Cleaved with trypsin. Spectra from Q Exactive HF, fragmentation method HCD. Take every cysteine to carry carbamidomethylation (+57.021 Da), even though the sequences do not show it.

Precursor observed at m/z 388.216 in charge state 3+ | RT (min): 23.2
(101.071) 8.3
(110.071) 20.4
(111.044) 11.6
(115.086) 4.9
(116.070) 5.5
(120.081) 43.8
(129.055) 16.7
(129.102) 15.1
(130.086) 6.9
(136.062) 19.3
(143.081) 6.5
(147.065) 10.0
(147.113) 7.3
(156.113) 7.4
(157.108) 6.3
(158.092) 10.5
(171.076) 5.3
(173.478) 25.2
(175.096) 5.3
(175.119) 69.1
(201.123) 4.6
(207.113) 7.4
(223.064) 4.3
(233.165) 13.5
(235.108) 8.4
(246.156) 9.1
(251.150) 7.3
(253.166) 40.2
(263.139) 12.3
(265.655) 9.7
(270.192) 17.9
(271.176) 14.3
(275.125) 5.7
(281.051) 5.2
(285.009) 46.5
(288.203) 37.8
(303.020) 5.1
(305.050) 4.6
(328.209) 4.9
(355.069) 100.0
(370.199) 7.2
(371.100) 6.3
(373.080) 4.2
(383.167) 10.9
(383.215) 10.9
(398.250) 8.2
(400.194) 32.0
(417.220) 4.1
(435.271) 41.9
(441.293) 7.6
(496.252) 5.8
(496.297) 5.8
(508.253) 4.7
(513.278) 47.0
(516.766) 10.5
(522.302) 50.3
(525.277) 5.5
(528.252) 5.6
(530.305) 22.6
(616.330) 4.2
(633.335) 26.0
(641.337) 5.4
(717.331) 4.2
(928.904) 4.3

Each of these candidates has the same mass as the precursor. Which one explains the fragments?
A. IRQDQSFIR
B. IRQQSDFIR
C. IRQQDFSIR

A fits best.

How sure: 0.99
Labelled peaks: y1 = 175.12, y4 = 522.30, b4 = 513.28, immonium F = 120.08, y3 = 435.27, b2-NH3 = 253.17, y2 = 288.20, int. RQD = 400.19, y5-NH3 = 633.34, b2 = 270.19, y2-NH3 = 271.18, y8-NH3++ = 516.77, y1-NH3 = 158.09, int. SF = 235.11, immonium Q = 101.07, b3 = 398.25, int. SF-CO = 207.11, y1-H2O = 157.11, b4-NH3 = 496.25, int. RQDQ = 528.25, y8++ = 525.28, b5 = 641.34